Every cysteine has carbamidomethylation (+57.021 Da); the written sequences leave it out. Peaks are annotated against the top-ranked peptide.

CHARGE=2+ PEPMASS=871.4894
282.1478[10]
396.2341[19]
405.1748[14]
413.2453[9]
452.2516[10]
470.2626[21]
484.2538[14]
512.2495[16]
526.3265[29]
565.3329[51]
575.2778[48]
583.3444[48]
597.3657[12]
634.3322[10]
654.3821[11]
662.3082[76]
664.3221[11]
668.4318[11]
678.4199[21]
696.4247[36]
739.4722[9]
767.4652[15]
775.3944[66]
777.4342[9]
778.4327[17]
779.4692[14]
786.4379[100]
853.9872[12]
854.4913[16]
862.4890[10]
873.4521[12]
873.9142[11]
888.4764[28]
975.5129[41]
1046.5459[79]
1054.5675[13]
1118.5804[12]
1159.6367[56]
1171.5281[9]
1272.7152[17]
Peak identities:
405.1748 → y3
452.2516 → b5-H2O
470.2626 → b5
526.3265 → internal PTTIL
565.3329 → b6-H2O
575.2778 → y5
583.3444 → b6
662.3082 → y6
668.4318 → a7
678.4199 → b7-H2O
696.4247 → b7
739.4722 → a8
767.4652 → b8
775.3944 → y7
777.4342 → y15-H2O^2
786.4379 → y15^2
854.4913 → b9
862.4890 → prec-H2O^2
888.4764 → y8
975.5129 → y9
1046.5459 → y10
1159.6367 → y11
1272.7152 → y12
First choice: GLPTTILASLISGLDDR
Probability: 0.99
Mods: none; Formula: C76H132N20O26; Intensity explained: 79%; Residues the ladder does not order: G1-L2, P3-T5, G13-L14, D15-R17

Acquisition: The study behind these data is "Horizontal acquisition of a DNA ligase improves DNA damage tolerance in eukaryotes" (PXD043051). Species: Adineta vaga. Protease for the digest: trypsin. The mass spectrometer was timsTOF Pro.